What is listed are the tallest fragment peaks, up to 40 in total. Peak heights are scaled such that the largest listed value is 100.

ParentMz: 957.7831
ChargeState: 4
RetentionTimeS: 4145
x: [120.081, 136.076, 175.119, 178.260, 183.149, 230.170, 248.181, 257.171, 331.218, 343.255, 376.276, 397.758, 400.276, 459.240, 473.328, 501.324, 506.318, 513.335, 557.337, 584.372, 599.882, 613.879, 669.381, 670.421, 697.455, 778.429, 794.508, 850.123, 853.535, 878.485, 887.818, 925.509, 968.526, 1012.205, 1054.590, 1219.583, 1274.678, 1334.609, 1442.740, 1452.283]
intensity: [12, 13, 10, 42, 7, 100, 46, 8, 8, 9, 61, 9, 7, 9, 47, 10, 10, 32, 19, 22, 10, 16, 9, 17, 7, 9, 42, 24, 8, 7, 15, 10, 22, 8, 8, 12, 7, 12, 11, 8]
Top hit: [+229.1629]-TGLYNYYDDEK[+229.1629]EK[+229.1629]LQILEMPLAHK[+229.1629]
Confidence in the match: very high, 99%
Modifications: a TMT 6/10/11-plex tag on the N-terminus, a TMT 6/10/11-plex tag on K11, a TMT 6/10/11-plex tag on K13 and a TMT 6/10/11-plex tag on K24
Molecular formula: C164[13C]16H283N35[15N]4O49S
Calculated mass: 3827.0991 Da
Mass error: +1.1 ppm
Share of listed intensity explained: 66%
Backbone bonds with an ion: 14 of 23
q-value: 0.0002
Precursor neutral mass: 3827.103 Da
Stretches of unproven order: G2-L3, Y4-N5, Y6-D8, E10-Q15
Peak identities:
- 136.076: imm Y
- 230.170: intact tag
- 257.171: y(2)(2+)
- 331.218: b(1)
- 376.276: y(1)
- 397.758: y(5)(2+)
- 473.328: a(3)
- 501.324: b(3)
- 513.335: y(2)
- 584.372: y(3)
- 697.455: y(4)
- 778.429: b(5)
- 794.508: y(5)
- 850.123: b(15)(3+)
- 887.818: b(16)(3+)
- 925.509: b(17)(3+)
- 968.526: b(18)(3+)
- 1012.205: b(19)(3+)
- 1054.590: y(7)
- 1219.583: b(8)
- 1274.678: b(15)(2+)
- 1334.609: b(9)
- 1452.283: b(18)(2+)

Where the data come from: The sample was obtained from Cricetulus griseus. The study compares the proteomes of antibody-producing Chinese hamster lung (CHL-YN) cells, antibody-producing CHO-K1 cells and Chinese hamster lung tissue. The aim is to find which features of the fast-growing CHL-YN host come from the tissue and which are unique to the cell line. Biological triplicates of each group were TMT10plex-labelled, pooled and fractionated into 24 fractions, so each run holds all groups. The sample: tmt channels: CHO-K1-IgG cells, CHL-YN-IgG cells, lung tissue (triplicates); fraction: 12. The protein sample was treated with trypsin for digestion. Instrument = Orbitrap Fusion Lumos; fragmentation = HCD.